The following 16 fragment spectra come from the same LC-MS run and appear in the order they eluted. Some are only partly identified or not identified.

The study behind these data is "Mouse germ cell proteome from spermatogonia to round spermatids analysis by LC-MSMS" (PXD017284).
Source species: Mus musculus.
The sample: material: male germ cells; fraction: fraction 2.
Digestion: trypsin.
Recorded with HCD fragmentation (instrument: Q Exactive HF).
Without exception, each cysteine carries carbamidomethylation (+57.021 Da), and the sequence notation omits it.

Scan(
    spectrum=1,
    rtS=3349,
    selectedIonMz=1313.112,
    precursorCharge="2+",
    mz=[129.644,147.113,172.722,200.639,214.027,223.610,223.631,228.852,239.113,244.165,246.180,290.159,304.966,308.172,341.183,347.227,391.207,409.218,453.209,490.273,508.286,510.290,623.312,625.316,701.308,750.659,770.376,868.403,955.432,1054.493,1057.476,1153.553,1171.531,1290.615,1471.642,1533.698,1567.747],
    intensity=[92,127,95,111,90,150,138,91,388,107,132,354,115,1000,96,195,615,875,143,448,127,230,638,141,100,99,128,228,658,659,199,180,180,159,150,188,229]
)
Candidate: AVHTVDFTADNYHVVSGADDYTVK picked at isotope +1 (confident)
Ions assigned: 147.113 -> y1, 239.113 -> int HT, 246.180 -> y2, 290.159 -> b3-H2O, 308.172 -> b3, 347.227 -> y3, 391.207 -> b4-H2O, 409.218 -> b4, 453.209 -> int HTVD, 490.273 -> b5-H2O, 508.286 -> b5, 510.290 -> y4, 623.312 -> b6, 625.316 -> y5, 770.376 -> b7, 868.403 -> y8, 955.432 -> y9, 1054.493 -> y10, 1057.476 -> b10, 1153.553 -> y11, 1171.531 -> b11, 1290.615 -> y12, 1471.642 -> b13, 1567.747 -> y14

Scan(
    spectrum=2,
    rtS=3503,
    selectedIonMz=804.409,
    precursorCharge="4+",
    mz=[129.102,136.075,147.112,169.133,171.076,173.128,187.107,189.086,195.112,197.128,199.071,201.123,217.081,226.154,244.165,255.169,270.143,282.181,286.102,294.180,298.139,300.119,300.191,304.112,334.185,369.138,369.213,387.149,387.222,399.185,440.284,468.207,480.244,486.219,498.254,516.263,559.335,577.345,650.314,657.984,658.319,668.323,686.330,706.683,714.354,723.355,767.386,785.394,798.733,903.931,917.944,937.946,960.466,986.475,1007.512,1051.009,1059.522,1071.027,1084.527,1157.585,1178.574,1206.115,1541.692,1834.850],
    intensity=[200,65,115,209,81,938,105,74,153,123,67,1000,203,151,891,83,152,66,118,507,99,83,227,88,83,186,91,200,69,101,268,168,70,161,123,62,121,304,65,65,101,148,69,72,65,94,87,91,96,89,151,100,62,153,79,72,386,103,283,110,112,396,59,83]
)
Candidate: SLVSESTVPPVPTLGGKEEQGNSDLDHPVPK picked at isotope +1 (confident)
Ions assigned: 129.102 -> y1-H2O, 147.112 -> y1, 169.133 -> int VP-CO, 171.076 -> int ST-H2O, 173.128 -> a2, 187.107 -> int VS, 189.086 -> int ST, 195.112 -> int PP, 197.128 -> int VP, 199.071 -> int SE-H2O, 201.123 -> b2, 217.081 -> int SE, 226.154 -> y2-H2O, 244.165 -> y2, 282.181 -> b3-H2O, 286.102 -> int SES-H2O, 294.180 -> int VPP, 300.191 -> b3, 304.112 -> int SES, 334.185 -> int HPV, 369.138 -> int EEQ-H2O, 369.213 -> b4-H2O, 387.149 -> int EEQ, 387.222 -> b4, 440.284 -> y4, 498.254 -> b5-H2O, 516.263 -> b5, 577.345 -> y5, 686.330 -> b7-H2O, 706.683 -> y20^3, 785.394 -> b8-H2O, 903.931 -> y17^2, 960.466 -> y18^2, 1007.512 -> y9, 1051.009 -> y20-NH3^2, 1059.522 -> y20^2, 1157.585 -> y22^2, 1178.574 -> y11, 1206.115 -> y23^2

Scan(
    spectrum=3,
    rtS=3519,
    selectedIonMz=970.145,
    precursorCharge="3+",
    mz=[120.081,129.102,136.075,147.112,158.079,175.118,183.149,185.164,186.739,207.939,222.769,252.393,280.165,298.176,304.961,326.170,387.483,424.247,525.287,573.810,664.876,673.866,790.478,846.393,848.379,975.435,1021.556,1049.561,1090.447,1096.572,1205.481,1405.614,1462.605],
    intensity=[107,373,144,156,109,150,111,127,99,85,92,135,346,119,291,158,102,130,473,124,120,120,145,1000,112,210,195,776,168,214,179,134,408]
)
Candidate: RLGQHVVGMAPLSVGSLDDEPGGETETR picked at isotope +1 (probable)
Ions assigned: 175.118 -> y1, 280.165 -> int PLS-H2O, 298.176 -> int PLS, 424.247 -> b8^2, 525.287 -> b10^2, 573.810 -> b11^2, 664.876 -> b13-H2O^2, 673.866 -> b13^2, 790.478 -> b7, 846.393 -> y8, 975.435 -> y9, 1049.561 -> b10, 1090.447 -> y10, 1205.481 -> y11, 1405.614 -> y13, 1462.605 -> y14

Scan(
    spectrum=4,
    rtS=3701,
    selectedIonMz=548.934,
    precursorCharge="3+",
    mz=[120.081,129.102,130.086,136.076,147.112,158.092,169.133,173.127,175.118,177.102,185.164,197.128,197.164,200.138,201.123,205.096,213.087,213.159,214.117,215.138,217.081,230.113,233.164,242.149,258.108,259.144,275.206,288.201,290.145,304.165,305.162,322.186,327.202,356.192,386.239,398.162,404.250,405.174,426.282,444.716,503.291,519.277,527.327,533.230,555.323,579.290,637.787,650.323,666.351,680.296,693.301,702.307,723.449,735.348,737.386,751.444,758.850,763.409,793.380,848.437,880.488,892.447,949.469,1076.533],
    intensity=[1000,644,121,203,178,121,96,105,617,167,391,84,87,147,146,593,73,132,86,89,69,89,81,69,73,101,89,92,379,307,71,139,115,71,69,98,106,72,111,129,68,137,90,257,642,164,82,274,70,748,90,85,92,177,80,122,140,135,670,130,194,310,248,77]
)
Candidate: KLEAAEDIAYQLSR + a calcium ion in place of two protons (+37.947 Da) (site open) (possible)
Ions assigned: 136.076 -> imm. Y, 158.092 -> y1-NH3, 175.118 -> y1, 398.162 -> b7^2, 503.291 -> y4, 637.787 -> y11^2, 666.351 -> y5, 693.301 -> y12-H2O^2, 702.307 -> y12^2, 737.386 -> y6, 758.850 -> y13^2

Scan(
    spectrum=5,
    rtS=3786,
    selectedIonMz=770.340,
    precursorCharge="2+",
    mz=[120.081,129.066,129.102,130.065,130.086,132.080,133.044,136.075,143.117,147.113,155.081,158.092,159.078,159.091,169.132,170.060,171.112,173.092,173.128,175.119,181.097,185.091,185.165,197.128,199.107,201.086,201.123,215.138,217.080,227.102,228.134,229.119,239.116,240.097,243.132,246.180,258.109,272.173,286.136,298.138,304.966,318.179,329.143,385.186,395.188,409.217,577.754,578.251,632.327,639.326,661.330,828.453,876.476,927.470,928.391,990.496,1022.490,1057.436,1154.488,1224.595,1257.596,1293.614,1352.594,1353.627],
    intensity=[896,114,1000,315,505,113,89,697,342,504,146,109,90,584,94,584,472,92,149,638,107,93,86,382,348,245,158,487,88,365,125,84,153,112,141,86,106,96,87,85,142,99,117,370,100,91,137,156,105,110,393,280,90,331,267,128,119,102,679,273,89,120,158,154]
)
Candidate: WPTPECEMVAYR picked at isotope +1 (confident)
Ions assigned: 133.044 -> imm. C(cam), 136.075 -> imm. Y, 158.092 -> y1-NH3, 159.091 -> imm. W, 175.119 -> y1, 385.186 -> b3, 409.217 -> y3, 577.754 -> y9^2, 578.251 -> y9^2 13C, 639.326 -> y5, 928.391 -> y7, 1057.436 -> y8, 1154.488 -> y9, 1352.594 -> y11

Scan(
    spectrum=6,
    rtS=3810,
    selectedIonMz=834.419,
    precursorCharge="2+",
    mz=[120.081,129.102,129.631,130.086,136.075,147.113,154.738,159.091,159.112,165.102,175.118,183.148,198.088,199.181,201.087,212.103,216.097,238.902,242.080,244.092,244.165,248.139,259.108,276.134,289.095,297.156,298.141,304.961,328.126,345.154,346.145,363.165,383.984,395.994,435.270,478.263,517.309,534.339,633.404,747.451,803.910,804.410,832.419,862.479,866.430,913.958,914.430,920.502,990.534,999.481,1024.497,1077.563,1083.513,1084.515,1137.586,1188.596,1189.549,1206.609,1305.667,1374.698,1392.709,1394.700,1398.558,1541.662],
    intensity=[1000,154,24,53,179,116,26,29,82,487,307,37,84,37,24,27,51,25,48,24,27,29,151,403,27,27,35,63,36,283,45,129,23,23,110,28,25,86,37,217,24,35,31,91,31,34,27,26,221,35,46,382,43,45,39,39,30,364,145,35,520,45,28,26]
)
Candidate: FQSVESGAN(+0.98)NVVFIR (confident)
Ions assigned: 120.081 -> imm. F, 175.118 -> y1, 198.088 -> int QS-H2O, 216.097 -> int QS, 244.092 -> int GAN(+0.98), 248.139 -> a2, 259.108 -> b2-NH3, 276.134 -> b2, 345.154 -> b3-H2O, 363.165 -> b3, 435.270 -> y3, 517.309 -> y4-NH3, 534.339 -> y4, 633.404 -> y5, 747.451 -> y6, 862.479 -> y7, 990.534 -> y9, 1077.563 -> y10, 1188.596 -> y11-H2O, 1206.609 -> y11, 1305.667 -> y12, 1374.698 -> y13-H2O, 1392.709 -> y13

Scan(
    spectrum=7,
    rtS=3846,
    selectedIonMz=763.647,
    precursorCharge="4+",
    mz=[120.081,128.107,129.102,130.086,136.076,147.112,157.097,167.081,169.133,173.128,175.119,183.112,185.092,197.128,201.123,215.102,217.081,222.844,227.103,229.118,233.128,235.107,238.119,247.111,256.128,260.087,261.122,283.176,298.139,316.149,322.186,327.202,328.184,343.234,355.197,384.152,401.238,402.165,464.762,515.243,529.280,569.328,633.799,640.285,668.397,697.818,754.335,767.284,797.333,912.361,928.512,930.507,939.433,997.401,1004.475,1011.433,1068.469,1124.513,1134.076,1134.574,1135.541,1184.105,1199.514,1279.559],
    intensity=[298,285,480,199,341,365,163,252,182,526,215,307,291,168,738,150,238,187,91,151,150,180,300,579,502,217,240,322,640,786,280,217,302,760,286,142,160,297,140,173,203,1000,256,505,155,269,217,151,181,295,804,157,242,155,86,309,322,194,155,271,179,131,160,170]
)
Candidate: VTDLPSAVTADQESHKVETLPYVPEPVK picked at isotope +2 (probable)
Ions assigned: 129.102 -> y1-H2O, 130.086 -> y1-NH3, 136.076 -> imm. Y, 147.112 -> y1, 173.128 -> a2, 183.112 -> b2-H2O, 201.123 -> b2, 238.119 -> int PSA-H2O, 256.128 -> int PSA, 298.139 -> b3-H2O, 316.149 -> b3, 343.234 -> y3, 355.197 -> int PSAV, 464.762 -> y8^2, 569.328 -> y5, 668.397 -> y6, 928.512 -> y8, 1134.076 -> y20^2, 1134.574 -> y20^2 13C

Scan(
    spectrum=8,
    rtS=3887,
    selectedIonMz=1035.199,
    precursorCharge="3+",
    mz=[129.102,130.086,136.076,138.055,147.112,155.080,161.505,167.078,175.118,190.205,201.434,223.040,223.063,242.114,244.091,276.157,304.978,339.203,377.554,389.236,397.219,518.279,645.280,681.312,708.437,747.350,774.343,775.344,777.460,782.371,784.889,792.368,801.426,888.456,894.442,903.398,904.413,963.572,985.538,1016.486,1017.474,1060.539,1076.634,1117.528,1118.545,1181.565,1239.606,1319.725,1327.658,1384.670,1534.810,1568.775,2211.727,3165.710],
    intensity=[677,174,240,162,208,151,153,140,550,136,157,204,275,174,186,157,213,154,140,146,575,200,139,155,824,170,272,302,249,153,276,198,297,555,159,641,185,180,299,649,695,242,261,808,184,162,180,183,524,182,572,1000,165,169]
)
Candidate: KPLQAGLPTGLNESQPSGPLGGDSPSVELEK picked at isotope +1 (probable)
Ions assigned: 129.102 -> y1-H2O, 130.086 -> y1-NH3, 147.112 -> y1, 155.080 -> int GP, 242.114 -> int PSG, 244.091 -> int NE, 276.157 -> y2, 339.203 -> int PLQ, 389.236 -> y3, 518.279 -> y4, 708.437 -> b7, 784.889 -> y16^2, 801.426 -> y7, 888.456 -> y8, 963.572 -> b10, 1076.634 -> b11, 1117.528 -> y11, 1319.725 -> b13, 1327.658 -> y13, 1384.670 -> y14, 1534.810 -> b15, 1568.775 -> y16

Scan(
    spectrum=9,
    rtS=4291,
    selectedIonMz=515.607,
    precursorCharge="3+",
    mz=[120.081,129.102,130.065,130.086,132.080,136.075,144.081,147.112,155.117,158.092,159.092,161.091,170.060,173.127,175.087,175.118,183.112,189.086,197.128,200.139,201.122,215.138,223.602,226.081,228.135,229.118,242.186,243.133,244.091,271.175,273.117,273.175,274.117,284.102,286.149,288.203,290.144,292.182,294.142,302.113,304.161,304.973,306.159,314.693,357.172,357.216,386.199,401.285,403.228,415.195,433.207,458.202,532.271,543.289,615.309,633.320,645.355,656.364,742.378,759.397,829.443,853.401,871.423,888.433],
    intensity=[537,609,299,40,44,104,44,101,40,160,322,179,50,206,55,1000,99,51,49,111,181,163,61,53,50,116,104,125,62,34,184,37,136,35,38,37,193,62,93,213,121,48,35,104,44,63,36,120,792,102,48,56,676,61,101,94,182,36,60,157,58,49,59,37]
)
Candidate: LKDWIENLEIDR picked at isotope +1 (confident)
Ions assigned: 158.092 -> y1-NH3, 159.092 -> imm. W, 175.118 -> y1, 200.139 -> int NL-CO, 201.122 -> int ID-CO, 215.138 -> int IE-CO, 226.081 -> int EN-H2O, 228.135 -> int NL, 229.118 -> int ID, 242.186 -> b2, 243.133 -> int IE, 244.091 -> int EN, 273.117 -> y2-NH3, 274.117 -> int DW-CO, 290.144 -> y2, 302.113 -> int DW, 357.172 -> int IEN, 357.216 -> b3, 386.199 -> y3-NH3, 403.228 -> y3, 415.195 -> int DWI, 532.271 -> y4, 543.289 -> b4, 645.355 -> y5, 742.378 -> y6-NH3, 759.397 -> y6, 888.433 -> y7

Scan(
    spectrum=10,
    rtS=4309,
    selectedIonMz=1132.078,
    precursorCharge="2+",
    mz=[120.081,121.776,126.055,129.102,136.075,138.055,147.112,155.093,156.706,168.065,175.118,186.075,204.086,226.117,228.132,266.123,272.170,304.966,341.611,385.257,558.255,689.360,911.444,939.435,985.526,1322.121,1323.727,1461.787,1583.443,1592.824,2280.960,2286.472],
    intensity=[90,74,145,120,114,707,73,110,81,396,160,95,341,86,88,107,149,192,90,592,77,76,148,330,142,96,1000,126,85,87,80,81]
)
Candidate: NELSGGIMHPQISGEIVDLPR picked at isotope +1 (probable)
Ions assigned: 175.118 -> y1, 228.132 -> int GGI, 272.170 -> y2, 385.257 -> y3, 558.255 -> b6, 911.444 -> a9, 939.435 -> b9, 985.526 -> y9, 1323.727 -> y12

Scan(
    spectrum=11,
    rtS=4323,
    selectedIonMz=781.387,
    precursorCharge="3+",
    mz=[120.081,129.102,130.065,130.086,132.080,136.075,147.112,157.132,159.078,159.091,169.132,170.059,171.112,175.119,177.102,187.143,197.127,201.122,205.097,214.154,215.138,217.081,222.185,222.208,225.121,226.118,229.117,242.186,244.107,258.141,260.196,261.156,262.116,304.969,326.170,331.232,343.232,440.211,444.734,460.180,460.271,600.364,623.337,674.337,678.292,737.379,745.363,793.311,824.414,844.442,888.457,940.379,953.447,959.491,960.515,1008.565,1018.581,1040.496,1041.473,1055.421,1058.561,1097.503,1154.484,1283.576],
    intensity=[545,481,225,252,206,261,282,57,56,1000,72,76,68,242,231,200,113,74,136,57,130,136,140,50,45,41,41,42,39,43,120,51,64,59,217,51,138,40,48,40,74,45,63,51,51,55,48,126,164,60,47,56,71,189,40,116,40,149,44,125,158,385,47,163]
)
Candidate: TLKESITDAVWGSESNYEAIK picked at isotope +1 (confident)
Ions assigned: 129.102 -> y1-H2O, 130.086 -> y1-NH3, 136.075 -> imm. Y, 147.112 -> y1, 159.091 -> imm. W, 171.112 -> int AV, 187.143 -> a2, 197.127 -> b2-H2O, 201.122 -> int SI, 215.138 -> b2, 217.081 -> int ES, 242.186 -> y2-H2O, 244.107 -> int WG, 258.141 -> int KE, 260.196 -> y2, 331.232 -> y3, 343.232 -> b3, 444.734 -> b8^2, 460.180 -> int WGSE, 460.271 -> y4, 623.337 -> y5, 737.379 -> y6, 824.414 -> y7, 888.457 -> b8, 953.447 -> y8, 959.491 -> b9, 1040.496 -> y9, 1041.473 -> b19^2, 1058.561 -> b10, 1097.503 -> y10, 1283.576 -> y11

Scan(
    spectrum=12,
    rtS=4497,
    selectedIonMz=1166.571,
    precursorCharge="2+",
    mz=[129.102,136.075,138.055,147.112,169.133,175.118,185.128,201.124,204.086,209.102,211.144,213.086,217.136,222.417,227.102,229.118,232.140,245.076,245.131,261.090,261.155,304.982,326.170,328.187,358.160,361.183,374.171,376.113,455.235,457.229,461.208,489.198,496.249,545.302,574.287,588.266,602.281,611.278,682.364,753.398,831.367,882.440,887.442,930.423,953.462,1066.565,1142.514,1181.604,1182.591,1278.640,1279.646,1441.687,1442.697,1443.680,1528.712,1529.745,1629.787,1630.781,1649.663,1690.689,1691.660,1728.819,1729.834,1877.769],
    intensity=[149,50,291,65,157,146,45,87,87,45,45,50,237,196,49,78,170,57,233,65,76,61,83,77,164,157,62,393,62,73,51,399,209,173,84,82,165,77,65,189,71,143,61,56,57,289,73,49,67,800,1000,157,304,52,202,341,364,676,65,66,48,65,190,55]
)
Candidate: IMEDLVTSYPDLAEAHALEGR picked at isotope +2 (confident)
Ions assigned: 136.075 -> imm. Y, 175.118 -> y1, 185.128 -> int LA, 201.124 -> int VT, 209.102 -> int AH, 213.086 -> int PD, 217.136 -> a2, 229.118 -> int DL, 232.140 -> y2, 245.076 -> int ED, 245.131 -> b2, 261.090 -> int ME, 326.170 -> int PDL, 328.187 -> int DLV, 358.160 -> int EDL, 361.183 -> y3, 374.171 -> b3, 376.113 -> int MED, 457.229 -> int EDLV, 461.208 -> a4, 489.198 -> b4, 545.302 -> y5, 574.287 -> a5, 602.281 -> b5, 682.364 -> y6, 753.398 -> y7, 882.440 -> y8, 953.462 -> y9, 1066.565 -> y10, 1181.604 -> y11, 1278.640 -> y12, 1279.646 -> y12 13C, 1441.687 -> y13, 1442.697 -> y13 13C, 1528.712 -> y14, 1629.787 -> y15, 1630.781 -> b15-H2O

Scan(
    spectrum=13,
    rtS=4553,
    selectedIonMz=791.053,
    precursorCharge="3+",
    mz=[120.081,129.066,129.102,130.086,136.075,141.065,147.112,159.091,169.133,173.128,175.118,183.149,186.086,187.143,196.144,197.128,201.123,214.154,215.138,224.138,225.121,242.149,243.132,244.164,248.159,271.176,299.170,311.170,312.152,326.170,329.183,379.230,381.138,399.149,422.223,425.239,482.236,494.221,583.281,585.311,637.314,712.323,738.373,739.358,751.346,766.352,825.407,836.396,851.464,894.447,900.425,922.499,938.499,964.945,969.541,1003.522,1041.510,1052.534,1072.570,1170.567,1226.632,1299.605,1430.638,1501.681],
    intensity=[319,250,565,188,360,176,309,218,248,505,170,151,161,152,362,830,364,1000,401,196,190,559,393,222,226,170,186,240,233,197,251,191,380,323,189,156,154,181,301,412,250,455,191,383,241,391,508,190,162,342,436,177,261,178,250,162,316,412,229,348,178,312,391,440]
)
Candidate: QLSLEGAGLAMEEFKENTSSTK picked at isotope +1 (confident)
Ions assigned: 120.081 -> imm. F, 129.066 -> int GA, 129.102 -> y1-H2O, 130.086 -> y1-NH3, 147.112 -> y1, 173.128 -> int LS-CO, 186.086 -> int GAG, 201.123 -> int LS, 214.154 -> a2, 215.138 -> int LE-CO, 224.138 -> b2-H2O, 225.121 -> b2-NH3, 242.149 -> b2, 243.132 -> int LE, 248.159 -> y2, 299.170 -> int GAGL, 311.170 -> b3-H2O, 312.152 -> b3-NH3, 329.183 -> b3, 422.223 -> y4, 425.239 -> b4-NH3, 637.314 -> y6, 738.373 -> b8-H2O, 739.358 -> b8-NH3, 751.346 -> y13^2, 766.352 -> y7, 836.396 -> y15^2, 851.464 -> b9-H2O, 894.447 -> y8, 900.425 -> y17^2, 922.499 -> b10-H2O, 964.945 -> y18^2, 1041.510 -> y9, 1170.567 -> y10, 1299.605 -> y11, 1430.638 -> y12, 1501.681 -> y13

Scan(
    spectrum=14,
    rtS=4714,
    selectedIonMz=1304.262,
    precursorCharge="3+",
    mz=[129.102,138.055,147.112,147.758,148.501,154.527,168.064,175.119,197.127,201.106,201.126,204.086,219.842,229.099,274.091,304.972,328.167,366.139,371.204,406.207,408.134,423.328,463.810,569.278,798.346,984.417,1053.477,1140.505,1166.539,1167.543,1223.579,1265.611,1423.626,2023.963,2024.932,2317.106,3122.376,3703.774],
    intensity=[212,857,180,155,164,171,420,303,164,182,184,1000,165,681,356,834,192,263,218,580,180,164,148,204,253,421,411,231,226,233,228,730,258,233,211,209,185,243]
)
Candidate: VQAEHSESGQLVGVDLSTGEPM(+15.99)VAAEMGVWDNYCVK picked at isotope +2 (possible); alternatively VQAEHSESGQLVGVDLSTGEPMVAAEM(+15.99)GVWDNYCVK picked at isotope +2 (possible)
Ions assigned for the leading candidate: 129.102 -> y1-H2O, 147.112 -> y1, 406.207 -> y3, 569.278 -> y4, 798.346 -> y6, 984.417 -> y7, 1053.477 -> b10, 1140.505 -> y9, 1166.539 -> b11, 1167.543 -> b11 13C, 1265.611 -> b12, 2023.963 -> b20

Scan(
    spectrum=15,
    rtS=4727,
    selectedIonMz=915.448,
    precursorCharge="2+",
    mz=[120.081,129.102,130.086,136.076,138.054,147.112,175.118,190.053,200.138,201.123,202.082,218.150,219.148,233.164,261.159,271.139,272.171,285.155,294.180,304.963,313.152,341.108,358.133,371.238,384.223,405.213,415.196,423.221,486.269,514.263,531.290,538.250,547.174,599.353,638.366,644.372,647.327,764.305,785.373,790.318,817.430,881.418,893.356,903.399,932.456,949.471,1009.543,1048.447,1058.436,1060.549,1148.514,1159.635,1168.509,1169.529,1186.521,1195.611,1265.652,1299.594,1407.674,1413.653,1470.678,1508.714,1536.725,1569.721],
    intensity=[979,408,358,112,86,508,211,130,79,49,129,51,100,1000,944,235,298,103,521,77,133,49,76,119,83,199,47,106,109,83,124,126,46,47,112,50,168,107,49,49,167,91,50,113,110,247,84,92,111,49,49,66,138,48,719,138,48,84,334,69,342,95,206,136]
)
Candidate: LFVGNLPADITEDEFK and a sodium ion in place of a proton (+21.982 Da), position not fixed by the fragments (probable)
Ions assigned: 120.081 -> imm. F, 129.102 -> y1-H2O, 130.086 -> y1-NH3, 147.112 -> y1, 233.164 -> a2, 261.159 -> b2, 271.139 -> int VGN, 285.155 -> int GNL, 294.180 -> y2, 384.223 -> int VGNL, 405.213 -> y3-H2O, 423.221 -> y3, 514.263 -> b5-NH3, 531.290 -> b5, 538.250 -> y4, 644.372 -> b6, 785.373 -> y14^2, 881.418 -> y7, 932.456 -> b9-NH3, 949.471 -> b9, 1168.509 -> y10-H2O, 1186.521 -> y10, 1299.594 -> y11, 1407.674 -> b13, 1413.653 -> y12, 1470.678 -> y13, 1508.714 -> a14, 1536.725 -> b14, 1569.721 -> y14

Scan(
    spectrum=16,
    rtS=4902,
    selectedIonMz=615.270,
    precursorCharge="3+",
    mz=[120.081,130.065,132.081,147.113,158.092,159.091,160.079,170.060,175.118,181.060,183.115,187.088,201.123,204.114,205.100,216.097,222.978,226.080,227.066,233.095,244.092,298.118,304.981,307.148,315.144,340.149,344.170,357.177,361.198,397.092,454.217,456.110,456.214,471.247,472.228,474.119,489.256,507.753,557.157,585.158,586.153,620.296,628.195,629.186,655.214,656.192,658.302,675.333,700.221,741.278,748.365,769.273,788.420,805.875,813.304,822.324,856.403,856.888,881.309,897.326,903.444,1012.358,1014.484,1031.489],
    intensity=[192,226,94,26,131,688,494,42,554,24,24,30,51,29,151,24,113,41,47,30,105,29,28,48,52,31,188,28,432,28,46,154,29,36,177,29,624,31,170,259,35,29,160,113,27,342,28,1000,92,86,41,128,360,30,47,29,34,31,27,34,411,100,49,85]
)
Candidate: MTDQEAIQDLWQWR + an aluminium ion in place of three protons (+23.958 Da) (site open) (probable)
Ions assigned: 158.092 -> y1-NH3, 159.091 -> imm. W, 175.118 -> y1, 205.100 -> a2, 216.097 -> int QD-CO, 233.095 -> b2, 244.092 -> int QD, 315.144 -> int WQ, 344.170 -> y2-NH3, 357.177 -> int IQD, 361.198 -> y2, 397.092 -> int D(+23.96)QE, 471.247 -> y3-H2O, 472.228 -> y3-NH3, 489.256 -> y3, 629.186 -> b5, 658.302 -> y4-NH3, 675.333 -> y4, 700.221 -> b6, 788.420 -> y5, 813.304 -> b7, 856.888 -> y13^2, 903.444 -> y6, 1014.484 -> y7-NH3, 1031.489 -> y7